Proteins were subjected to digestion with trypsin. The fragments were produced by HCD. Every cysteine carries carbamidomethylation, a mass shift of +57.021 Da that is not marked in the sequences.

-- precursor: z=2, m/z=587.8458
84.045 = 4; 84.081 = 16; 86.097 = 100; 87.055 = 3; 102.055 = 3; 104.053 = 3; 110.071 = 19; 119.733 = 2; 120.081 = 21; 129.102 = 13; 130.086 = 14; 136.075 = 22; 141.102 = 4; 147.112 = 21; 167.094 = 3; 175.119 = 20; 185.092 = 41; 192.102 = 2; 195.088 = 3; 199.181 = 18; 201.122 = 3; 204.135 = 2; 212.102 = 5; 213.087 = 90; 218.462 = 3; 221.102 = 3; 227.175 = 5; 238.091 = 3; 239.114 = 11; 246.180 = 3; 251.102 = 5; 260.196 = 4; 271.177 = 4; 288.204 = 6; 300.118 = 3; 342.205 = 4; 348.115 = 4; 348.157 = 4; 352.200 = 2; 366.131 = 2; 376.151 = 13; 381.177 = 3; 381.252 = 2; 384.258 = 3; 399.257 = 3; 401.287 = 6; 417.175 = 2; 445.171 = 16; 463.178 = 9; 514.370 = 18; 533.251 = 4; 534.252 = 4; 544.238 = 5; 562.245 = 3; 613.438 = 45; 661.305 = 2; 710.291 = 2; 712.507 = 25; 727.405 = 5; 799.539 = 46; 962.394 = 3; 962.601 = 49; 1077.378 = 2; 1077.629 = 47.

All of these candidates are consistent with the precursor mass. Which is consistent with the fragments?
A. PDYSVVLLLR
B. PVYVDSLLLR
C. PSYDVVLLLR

Choice A, PDYSVVLLLR.

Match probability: 99%
Labelled peaks: 175.119: y1, 288.204: y2, 401.287: y3, 514.370: y4, 613.438: y5, 712.507: y6, 799.539: y7, 962.601: y8, 1077.629: y9, 213.087: b2, 376.151: b3, 463.178: b4, 562.245: b5, 271.177: y2-NH3, 384.258: y3-NH3, 445.171: b4-H2O, 544.238: b5-H2O, 185.092: a2, 348.157: a3, 534.252: a5, 199.181: LL-CO internal, 227.175: LL internal, 251.102: YS internal, 366.131: DYS internal, 399.257: SVVL internal, 86.097: imm. L/I, 136.075: imm. Y